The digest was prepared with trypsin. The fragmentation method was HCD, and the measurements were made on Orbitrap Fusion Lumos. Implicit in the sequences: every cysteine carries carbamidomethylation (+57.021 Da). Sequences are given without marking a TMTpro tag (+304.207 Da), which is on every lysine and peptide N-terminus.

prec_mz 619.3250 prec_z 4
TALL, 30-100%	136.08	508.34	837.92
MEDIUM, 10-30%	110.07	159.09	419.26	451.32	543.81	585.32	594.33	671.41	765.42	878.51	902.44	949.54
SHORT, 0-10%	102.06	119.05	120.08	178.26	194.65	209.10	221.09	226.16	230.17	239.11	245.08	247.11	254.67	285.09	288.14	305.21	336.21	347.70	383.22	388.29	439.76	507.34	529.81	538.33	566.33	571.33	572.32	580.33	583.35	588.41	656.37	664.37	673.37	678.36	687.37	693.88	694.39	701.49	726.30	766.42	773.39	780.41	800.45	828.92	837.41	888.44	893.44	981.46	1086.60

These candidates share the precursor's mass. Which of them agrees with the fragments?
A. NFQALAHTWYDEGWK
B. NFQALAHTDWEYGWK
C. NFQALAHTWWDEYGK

NFQALAHTWWDEYGK, labeled C.

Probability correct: 99%
Interpreted peaks:
ion	m/z
y(1)+	451.32
y(1)++	226.16
y(2)+	508.34
y(2)++	254.67
y(3)+	671.41
y(3)++	336.21
y(4)+	800.45
b(1)+	419.26
b(2)+	566.33
b(3)+	694.39
b(4)+	765.42
b(5)+	878.51
b(6)+	949.54
b(7)+	1086.60
b(7)++	543.81
b(8)++	594.33
b(9)++	687.37
b(10)++	780.41
b(11)++	837.92
b(12)++	902.44
b(8)-H2O++	585.32
b(9)-H2O++	678.36
b(11)-H2O++	828.92
b(12)-H2O++	893.44
a(2)+	538.33
AH internal	209.10
YG internal	221.09
HT internal	239.11
DE internal	245.08
TW internal	288.14
imm(E)	102.06
imm(H)	110.07
imm(F)	120.08
imm(Y)	136.08
imm(W)	159.09
tag ion	305.21